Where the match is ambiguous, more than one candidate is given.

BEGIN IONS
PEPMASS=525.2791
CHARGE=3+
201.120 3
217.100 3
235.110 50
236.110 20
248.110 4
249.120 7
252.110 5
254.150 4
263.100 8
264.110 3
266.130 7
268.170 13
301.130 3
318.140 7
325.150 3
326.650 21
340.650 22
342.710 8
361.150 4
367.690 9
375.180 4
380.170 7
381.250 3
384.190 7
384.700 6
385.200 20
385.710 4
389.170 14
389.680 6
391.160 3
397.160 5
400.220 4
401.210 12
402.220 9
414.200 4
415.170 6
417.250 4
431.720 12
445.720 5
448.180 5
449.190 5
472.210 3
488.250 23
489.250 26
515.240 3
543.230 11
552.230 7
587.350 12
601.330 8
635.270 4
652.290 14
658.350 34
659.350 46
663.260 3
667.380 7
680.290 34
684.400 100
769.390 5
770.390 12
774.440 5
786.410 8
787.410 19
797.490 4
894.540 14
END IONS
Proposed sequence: GAHNYHPLPVALER
Confidence: very strong, 99%
Modified residues: none
Calculated monoisotopic mass: 1572.8161 Da
Error: -0.4 ppm
Bonds covered: 8 of 13
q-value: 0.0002
Protein match: Ornithine aminotransferase, mitochondrial (Oat, P04182)
Protein positions: 51-64
Residues the ladder does not order: G1-H3, V10-A11, L12-R14
What each peak is: 417.250 -> y_3+ | 587.350 -> y_5+ | 684.400 -> y_6+ | 342.710 -> y_6++ | 797.490 -> y_7+ | 894.540 -> y_8+ | 266.130 -> b_3+ | 380.170 -> b_4+ | 543.230 -> b_5+ | 680.290 -> b_6+ | 340.650 -> b_6++ | 389.170 -> b_7++ | 445.720 -> b_8++ | 400.220 -> y_3-NH3+ | 667.380 -> y_6-NH3+ | 248.110 -> b_3-H2O+ | 663.260 -> b_6-NH3+ | 515.240 -> a_5+ | 381.250 -> int. LPVA | 415.170 -> int. HNY | 552.230 -> int. HNYH

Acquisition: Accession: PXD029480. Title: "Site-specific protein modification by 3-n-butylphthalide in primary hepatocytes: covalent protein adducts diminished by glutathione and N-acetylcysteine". Sample from Rattus norvegicus. Enzyme used for proteolysis: trypsin. The instrument in this experiment was Q Exactive HF-X.